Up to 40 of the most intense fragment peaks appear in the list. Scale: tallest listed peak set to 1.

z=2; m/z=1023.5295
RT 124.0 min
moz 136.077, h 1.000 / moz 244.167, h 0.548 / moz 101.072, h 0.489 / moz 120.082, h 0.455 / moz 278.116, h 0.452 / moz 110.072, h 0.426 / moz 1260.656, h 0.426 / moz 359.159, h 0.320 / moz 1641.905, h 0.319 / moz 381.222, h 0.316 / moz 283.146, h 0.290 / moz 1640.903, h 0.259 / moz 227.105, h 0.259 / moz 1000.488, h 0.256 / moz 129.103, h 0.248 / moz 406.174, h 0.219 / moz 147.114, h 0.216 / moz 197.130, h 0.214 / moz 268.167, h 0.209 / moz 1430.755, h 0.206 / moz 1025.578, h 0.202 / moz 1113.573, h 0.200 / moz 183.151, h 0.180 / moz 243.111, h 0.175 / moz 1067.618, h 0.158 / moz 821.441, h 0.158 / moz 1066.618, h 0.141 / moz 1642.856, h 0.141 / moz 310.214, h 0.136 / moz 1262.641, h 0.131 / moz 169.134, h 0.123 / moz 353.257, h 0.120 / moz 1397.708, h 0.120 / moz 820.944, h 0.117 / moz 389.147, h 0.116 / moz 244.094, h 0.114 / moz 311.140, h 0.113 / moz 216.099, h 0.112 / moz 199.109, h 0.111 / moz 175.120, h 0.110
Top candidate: YNQPLGLFINNEYVHPK
How sure: 99%
Chemical formula: C96H140N24O26; Calculated mass: 2045.0371 Da; Error: +3.6 ppm; Intensity explained: 71%; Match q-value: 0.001; Source protein: Aldehyde dehydrogenase (NAD(P)(+)) (ALD5, A0A1D8PGT5); Organism: Candida albicans; Measured neutral mass: 2045.044 Da; Specificity: one end was not made by the enzyme; Order not fixed by the main ion series: Y1-N2, P4-L5, G6-L7, N10-V14
Matched peaks:
- 136.077: imm Y
- 244.167: y2
- 101.072: imm Q
- 120.082: imm F
- 278.116: b2
- 110.072: imm H
- 1260.656: y10
- 1641.905: y14 isotope
- 381.222: y3
- 1640.903: y14
- 1000.488: y8
- 129.103: y1-H2O
- 406.174: b3
- 147.114: y1
- 268.167: int(PLG)
- 1430.755: y12
- 1113.573: y9
- 243.111: int(NQ)
- 821.441: y14++ isotope
- 820.944: y14++
- 389.147: b3-NH3
- 244.094: int(NE)
- 216.099: int(NE-CO)

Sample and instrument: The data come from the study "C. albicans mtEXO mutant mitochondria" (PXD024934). The sample analysed here came from Candida albicans. Sample conditions: material: isolated mitochondria; extract: FASP trypsin digest. The proteins had been digested by trypsin. The fragmentation method was HCD, and the measurements were made on LTQ Orbitrap Elite.